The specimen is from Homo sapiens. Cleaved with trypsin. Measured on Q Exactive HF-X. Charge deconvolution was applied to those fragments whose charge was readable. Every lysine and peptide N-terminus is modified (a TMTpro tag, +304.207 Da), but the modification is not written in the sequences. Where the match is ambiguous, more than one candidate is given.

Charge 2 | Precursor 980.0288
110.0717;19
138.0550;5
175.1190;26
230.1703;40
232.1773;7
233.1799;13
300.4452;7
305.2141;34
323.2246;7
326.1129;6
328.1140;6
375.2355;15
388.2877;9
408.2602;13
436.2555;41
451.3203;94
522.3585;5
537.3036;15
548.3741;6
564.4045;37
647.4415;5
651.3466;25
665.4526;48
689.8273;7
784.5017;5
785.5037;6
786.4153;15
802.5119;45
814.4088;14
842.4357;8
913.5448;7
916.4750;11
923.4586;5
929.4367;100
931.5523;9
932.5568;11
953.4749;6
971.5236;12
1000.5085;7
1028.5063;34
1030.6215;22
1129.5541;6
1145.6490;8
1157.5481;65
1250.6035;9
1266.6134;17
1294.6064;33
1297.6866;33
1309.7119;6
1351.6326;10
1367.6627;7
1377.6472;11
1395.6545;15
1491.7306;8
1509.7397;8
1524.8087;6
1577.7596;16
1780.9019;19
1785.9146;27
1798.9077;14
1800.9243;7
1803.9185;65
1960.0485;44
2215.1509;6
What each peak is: 929.4367 b5+; 451.3203 y1+; 1157.5481 b7+; 665.4526 y3+; 802.5119 y4+; 436.2555 b1+; 564.4045 y2+; 1028.5063 b6+; 305.2141 whole tag; 1294.6064 b8+; 651.3466 b3+; 1030.6215 y6+; 110.0717 immonium H; 1266.6134 a8+; 537.3036 b2+; 1395.6545 b9+; 786.4153 a4+; 814.4088 b4+; 408.2602 a1+; 971.5236 precursor-NH3++; 1377.6472 b9-H2O+; 931.5523 y5+; 1145.6490 y7+; 1367.6627 a9+; 1000.5085 a6+; 913.5448 y5-H2O+; 1129.5541 a7+; 647.4415 y3-H2O+; 784.5017 y4-H2O+
Potential peptides:
1. MTNYDVEHTIK 99%
Precursor mass error: +0.1 ppm; Explained intensity: 61%; Bond coverage: 10 of 10; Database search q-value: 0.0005; Taxon: Homo sapiens; Measured neutral mass: 1958.043 Da; Order taken from the database: none